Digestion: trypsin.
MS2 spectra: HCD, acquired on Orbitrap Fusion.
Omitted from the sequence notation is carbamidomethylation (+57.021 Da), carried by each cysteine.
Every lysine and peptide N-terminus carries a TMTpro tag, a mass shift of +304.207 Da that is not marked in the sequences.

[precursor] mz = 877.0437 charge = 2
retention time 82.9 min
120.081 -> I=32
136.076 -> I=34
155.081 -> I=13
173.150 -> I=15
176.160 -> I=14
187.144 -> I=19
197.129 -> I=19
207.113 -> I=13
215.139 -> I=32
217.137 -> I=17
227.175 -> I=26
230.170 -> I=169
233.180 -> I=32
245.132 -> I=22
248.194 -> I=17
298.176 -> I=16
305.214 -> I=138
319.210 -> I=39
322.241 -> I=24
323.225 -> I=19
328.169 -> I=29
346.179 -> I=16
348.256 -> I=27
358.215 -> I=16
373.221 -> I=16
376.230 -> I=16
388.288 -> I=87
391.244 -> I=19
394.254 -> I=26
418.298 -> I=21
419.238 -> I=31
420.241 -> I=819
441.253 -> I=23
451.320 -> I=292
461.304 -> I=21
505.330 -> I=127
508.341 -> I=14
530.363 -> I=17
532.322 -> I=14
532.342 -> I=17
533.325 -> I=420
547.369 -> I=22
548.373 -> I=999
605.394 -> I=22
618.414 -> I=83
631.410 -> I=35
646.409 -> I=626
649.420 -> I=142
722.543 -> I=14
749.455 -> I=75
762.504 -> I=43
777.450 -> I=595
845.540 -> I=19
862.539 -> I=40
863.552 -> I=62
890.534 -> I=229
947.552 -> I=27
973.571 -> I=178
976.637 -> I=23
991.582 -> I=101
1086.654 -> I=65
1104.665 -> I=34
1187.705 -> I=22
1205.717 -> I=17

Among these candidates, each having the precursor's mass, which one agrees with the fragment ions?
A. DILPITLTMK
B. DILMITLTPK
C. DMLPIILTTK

B: DILMITLTPK. The matched b and y ions number 4 for A, 14 for B and 2 for C.

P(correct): 99%
Interpreted peaks:
m/z 187.144: int(IT-CO)
m/z 197.129: int(IT-H2O)
m/z 215.139: int(IT)
m/z 217.137: int(LM-CO)
m/z 227.175: int(IL)
m/z 245.132: int(LM)
m/z 305.214: whole tag
m/z 328.169: int(MIT-H2O)
m/z 346.179: int(MIT)
m/z 358.215: int(ILM)
m/z 420.241: b1
m/z 451.320: y1
m/z 505.330: a2
m/z 530.363: y2-H2O
m/z 533.325: b2
m/z 548.373: y2
m/z 618.414: a3
m/z 631.410: y3-H2O
m/z 646.409: b3
m/z 649.420: y3
m/z 749.455: a4
m/z 762.504: y4
m/z 777.450: b4
m/z 845.540: y5-H2O
m/z 862.539: a5
m/z 863.552: y5
m/z 890.534: b5
m/z 973.571: b6-H2O
m/z 976.637: y6
m/z 991.582: b6
m/z 1086.654: b7-H2O
m/z 1104.665: b7
m/z 1187.705: b8-H2O
m/z 1205.717: b8